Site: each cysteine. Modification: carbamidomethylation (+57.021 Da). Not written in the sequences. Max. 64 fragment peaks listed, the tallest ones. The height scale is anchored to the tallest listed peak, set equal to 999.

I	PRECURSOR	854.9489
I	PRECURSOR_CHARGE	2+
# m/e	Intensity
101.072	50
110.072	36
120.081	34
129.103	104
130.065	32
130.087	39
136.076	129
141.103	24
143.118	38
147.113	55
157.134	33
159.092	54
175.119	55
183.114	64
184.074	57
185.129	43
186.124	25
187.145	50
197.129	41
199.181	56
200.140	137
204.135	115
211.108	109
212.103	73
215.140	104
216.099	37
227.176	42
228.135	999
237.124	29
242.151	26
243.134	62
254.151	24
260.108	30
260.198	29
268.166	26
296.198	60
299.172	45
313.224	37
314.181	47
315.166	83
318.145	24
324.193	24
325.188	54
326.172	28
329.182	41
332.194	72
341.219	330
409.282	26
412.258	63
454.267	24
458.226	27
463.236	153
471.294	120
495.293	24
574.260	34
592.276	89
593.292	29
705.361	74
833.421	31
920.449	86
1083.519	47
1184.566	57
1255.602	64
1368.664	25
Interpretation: INILATYSQLEMQGK [almost certain, 99%]
Modified residues: none
Elemental formula: C75H125N19O24S
Monoisotopic mass: 1707.8866 Da
Precursor error: -1.9 ppm
Explained intensity: 75%
Species: Neurospora crassa
Order not shown by the fragments: I1-N2
Explained peaks: 101.072 = Imm-Q; 129.103 = y1-H2O; 130.087 = y1-NH3; 136.076 = Imm-Y; 147.113 = y1; 157.134 = internal-LA-CO; 185.129 = internal-LA; 186.124 = y2-H2O; 199.181 = internal-IL-CO; 200.140 = a2; 204.135 = y2; 211.108 = b2-NH3; 215.140 = internal-LE-CO; 216.099 = internal-SQ; 227.176 = internal-IL; 228.135 = b2; 242.151 = internal-QL; 243.134 = internal-LE; 260.108 = internal-MQ; 313.224 = a3; 314.181 = y3-H2O; 315.166 = y3-NH3; 324.193 = b3-NH3; 329.182 = internal-SQL; 332.194 = y3; 341.219 = b3; 412.258 = internal-NILA; 458.226 = internal-SQLE; 463.236 = y4; 592.276 = y5; 705.361 = y6; 833.421 = y7; 920.449 = y8; 1083.519 = y9; 1184.566 = y10; 1255.602 = y11

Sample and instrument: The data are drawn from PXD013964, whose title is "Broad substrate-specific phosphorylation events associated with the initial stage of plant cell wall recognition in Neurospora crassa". Sample origin: Neurospora crassa. The sample: strain: FGSC 2489; genotype: wild type; medium: Vogel's salts, pre-grown on 2% sucrose; treatment: D-xylose; dose: 2 mM; time: 2 minute. For digestion, trypsin was used. What were the spectra measured on? Q Exactive.